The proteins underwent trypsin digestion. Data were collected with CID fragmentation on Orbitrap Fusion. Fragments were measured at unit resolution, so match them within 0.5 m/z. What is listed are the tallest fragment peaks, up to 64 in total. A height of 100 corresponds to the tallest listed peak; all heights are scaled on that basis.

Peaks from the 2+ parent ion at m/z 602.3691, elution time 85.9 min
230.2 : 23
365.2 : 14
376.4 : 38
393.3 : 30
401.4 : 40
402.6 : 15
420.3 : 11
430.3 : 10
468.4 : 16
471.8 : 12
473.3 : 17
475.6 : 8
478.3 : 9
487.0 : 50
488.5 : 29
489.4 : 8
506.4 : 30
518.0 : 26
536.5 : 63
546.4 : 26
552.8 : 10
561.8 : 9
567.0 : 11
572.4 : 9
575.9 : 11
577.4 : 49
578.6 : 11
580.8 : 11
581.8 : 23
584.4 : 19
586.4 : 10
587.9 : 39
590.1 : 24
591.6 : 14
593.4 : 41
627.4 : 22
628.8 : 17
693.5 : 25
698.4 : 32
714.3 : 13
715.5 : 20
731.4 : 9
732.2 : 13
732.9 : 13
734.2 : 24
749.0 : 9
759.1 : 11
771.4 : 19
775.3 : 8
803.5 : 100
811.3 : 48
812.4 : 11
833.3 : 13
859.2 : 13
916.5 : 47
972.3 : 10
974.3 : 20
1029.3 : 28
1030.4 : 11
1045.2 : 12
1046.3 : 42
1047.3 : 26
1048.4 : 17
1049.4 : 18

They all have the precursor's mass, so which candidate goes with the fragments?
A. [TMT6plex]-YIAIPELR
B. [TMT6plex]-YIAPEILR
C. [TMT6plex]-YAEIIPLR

B
Number of matched b and y ions: 8 for A, 10 for B and 5 for C.

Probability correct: 99%
What each peak is: 365.2 = a1+; 393.3 = b1+; 401.4 = y3+; 478.3 = a2+; 506.4 = b2+; 577.4 = b3+; 593.4 = precursor-H2O++; 627.4 = y5+; 698.4 = y6+; 775.3 = a5+; 803.5 = b5+; 811.3 = y7+; 812.4 = y7+ 13C; 916.5 = b6+